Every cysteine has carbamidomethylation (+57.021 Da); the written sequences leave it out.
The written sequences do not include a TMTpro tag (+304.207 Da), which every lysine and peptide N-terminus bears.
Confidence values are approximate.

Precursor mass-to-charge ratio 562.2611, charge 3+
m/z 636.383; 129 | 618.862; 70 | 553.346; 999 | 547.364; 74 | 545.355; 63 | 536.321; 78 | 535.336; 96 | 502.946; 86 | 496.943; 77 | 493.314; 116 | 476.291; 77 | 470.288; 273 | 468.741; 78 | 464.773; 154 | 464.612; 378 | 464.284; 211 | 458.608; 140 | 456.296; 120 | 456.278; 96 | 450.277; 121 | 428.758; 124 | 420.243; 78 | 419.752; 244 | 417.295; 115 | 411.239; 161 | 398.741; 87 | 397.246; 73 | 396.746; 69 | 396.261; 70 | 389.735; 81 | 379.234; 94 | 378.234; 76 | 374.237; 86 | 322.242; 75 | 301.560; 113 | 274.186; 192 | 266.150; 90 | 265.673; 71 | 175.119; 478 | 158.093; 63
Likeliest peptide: S[Phospho]RS[Phospho]RT[Phospho]PPAIR, probability 98%
Modifications: phosphorylation on S1, phosphorylation on S3 and phosphorylation on T5; Intensity explained: 37%; Bond coverage: 3 of 9; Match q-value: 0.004; Order not shown by the fragments: S1-T5, P7-I9
Fragment assignments: 158.093: y1-NH3; 175.119: y1; 265.673: b2-H3PO4²⁺; 266.150: internal PPA; 379.234: internal PPAI; 396.746: y7-H3PO4²⁺; 456.296: y4; 536.321: y5-NH3; 553.346: y5; 636.383: y6-H3PO4

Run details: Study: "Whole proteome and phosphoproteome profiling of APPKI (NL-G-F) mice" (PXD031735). Species of origin: Mus musculus. The sample: material: brain. For digestion, trypsin was used. The spectra come from Q Exactive HF, and fragmentation was by HCD.